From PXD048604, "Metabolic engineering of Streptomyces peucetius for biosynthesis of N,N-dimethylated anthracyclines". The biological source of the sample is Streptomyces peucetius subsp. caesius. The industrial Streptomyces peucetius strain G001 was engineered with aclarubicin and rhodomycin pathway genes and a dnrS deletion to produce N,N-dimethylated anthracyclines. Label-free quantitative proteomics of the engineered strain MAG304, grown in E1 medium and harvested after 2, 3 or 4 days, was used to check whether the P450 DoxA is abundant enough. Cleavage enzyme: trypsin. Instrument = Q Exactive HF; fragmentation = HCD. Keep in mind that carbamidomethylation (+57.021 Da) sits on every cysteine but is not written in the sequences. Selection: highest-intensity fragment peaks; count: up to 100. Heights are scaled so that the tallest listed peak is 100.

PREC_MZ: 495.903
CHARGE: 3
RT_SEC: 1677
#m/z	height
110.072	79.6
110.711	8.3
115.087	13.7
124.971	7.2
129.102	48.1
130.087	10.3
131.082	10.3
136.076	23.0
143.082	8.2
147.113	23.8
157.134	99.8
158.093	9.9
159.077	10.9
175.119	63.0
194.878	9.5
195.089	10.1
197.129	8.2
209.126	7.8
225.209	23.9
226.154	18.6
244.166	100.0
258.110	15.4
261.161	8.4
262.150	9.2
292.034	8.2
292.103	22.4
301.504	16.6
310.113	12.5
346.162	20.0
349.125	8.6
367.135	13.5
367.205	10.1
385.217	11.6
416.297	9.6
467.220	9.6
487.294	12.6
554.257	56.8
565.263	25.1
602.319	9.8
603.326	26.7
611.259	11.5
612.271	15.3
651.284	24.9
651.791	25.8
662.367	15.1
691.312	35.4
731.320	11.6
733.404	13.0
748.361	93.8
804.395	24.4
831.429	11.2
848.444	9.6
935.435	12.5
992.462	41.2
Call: AIGDHGMLHSYER
Confidence in the match: 99%
Calculated mass: 1484.6830 Da
Matched intensity: 47%
Source protein: tRNA (adenine(58)-N(1))-methyltransferase TrmI (OGH68_06905, A0ABY6I380)
Taxon: Streptomyces peucetius
Measured neutral mass: 1484.687 Da
Order not fixed by the main ion series: A1-I2, G3-D4, Y11-E12
Annotated peaks:
175.119,y1
467.220,y3
554.257,y4
691.312,y5
346.162,y5(2+)
804.395,y6
935.435,y7
992.462,y8
565.263,y9(2+)
651.284,y11(2+)
158.093,y1-NH3
157.134,a2
195.089,int(HG)
310.113,int(GDH)
367.135,int(GDHG)
110.072,imm. H
136.076,imm. Y
651.791,y11(2+) isotope